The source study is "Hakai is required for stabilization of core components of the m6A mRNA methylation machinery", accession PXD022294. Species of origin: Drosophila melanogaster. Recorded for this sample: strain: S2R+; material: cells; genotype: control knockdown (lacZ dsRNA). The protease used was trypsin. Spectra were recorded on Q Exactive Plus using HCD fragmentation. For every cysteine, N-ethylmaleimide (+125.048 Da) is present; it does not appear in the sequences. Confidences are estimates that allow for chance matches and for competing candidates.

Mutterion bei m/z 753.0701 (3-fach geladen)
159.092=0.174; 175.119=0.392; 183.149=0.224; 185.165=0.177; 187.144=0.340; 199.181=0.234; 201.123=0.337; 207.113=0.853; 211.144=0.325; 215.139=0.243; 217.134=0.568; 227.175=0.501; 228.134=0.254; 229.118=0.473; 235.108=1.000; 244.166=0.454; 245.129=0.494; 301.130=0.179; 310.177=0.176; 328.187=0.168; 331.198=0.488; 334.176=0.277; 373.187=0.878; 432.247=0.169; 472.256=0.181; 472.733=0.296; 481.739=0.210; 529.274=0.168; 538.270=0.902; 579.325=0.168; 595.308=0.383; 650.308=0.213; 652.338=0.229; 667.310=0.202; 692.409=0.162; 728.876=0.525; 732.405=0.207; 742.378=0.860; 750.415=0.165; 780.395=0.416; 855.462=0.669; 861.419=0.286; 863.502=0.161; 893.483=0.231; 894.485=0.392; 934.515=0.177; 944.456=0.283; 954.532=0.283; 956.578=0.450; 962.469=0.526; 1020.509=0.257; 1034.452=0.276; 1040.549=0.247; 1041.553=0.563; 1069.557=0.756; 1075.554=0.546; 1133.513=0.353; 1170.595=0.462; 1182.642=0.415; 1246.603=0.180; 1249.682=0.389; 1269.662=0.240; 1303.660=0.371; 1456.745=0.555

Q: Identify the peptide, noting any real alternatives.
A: LRNFTNDTLLDVLFYTSPK - 99%

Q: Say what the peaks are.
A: 244.166 = y2+, 331.198 = y3+, 432.247 = y4+, 595.308 = y5+, 742.378 = y6+, 855.462 = y7+, 954.532 = y8+, 1069.557 = y9+, 1182.642 = y10+, 861.419 = b7+, 962.469 = b8+, 481.739 = b8++, 1075.554 = b9+, 1303.660 = b11+, 652.338 = b11++, 944.456 = b8-H2O+, 472.733 = b8-H2O++, 529.274 = b9-H2O++, 328.187 = int LDV

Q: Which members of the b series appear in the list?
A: b7, b8, b9 and b11.

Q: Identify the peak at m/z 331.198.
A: Peak at m/z 331.198, assigned y3+: the last 3 residues (SPK), charge 1+.

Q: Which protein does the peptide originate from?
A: LD21067p (PAPLA1, Q9VLS7), residues 1629 to 1647.

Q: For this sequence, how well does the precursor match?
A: m/z (calc) = 753.0670; error = +4.2 ppm.